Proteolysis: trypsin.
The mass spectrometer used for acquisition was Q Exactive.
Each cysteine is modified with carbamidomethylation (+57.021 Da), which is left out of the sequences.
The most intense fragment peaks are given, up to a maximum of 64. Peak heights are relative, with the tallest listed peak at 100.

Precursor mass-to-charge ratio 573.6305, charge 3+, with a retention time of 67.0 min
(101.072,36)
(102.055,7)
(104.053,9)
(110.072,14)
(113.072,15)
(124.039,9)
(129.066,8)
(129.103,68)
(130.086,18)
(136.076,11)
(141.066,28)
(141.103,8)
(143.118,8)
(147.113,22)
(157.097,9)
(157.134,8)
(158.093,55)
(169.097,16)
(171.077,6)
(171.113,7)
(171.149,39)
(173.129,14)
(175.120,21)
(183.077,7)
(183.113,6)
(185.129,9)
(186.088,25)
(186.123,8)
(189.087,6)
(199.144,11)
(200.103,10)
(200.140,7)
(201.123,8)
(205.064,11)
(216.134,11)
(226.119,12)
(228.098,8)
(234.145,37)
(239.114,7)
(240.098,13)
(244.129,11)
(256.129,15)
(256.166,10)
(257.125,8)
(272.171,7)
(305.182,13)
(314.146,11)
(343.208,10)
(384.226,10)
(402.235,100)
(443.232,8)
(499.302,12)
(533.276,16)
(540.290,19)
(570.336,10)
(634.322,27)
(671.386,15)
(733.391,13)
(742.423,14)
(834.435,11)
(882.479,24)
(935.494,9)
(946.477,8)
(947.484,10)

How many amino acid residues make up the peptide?
The peptide has 16 residues.

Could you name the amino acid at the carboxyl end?
K (lysine).

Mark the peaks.
y1 +K: 147.113
y2 +S: 234.145
y3 +A: 305.182
y4 +P: 402.235
y5 +M: 533.276
y6 +T: 634.322
y7 +V: 733.391
y8 +T: 834.435
y9 +T: 935.494
b2 +NA: 186.088
b3 +Q: 314.146
y1-H2O: 129.103
y1-NH3: 130.086
y2-H2O: 216.134
y4-H2O: 384.226
a2: 158.093
int PAS: 256.129
imm(Q): 101.072
imm(M): 104.053

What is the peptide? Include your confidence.
NAQQVDKTTVTMPASK
ID confidence: 99%
Could also be: none
Probable second peptide in the scan: VVGM[Oxidation]ATAGVAPR/2 at m/z 572.81, with y1 175.120, b2 199.144, b3 256.166, y2 272.171, y3 343.208, y5 499.302, y6 570.336, y7 671.386, y8 742.423, y10 946.477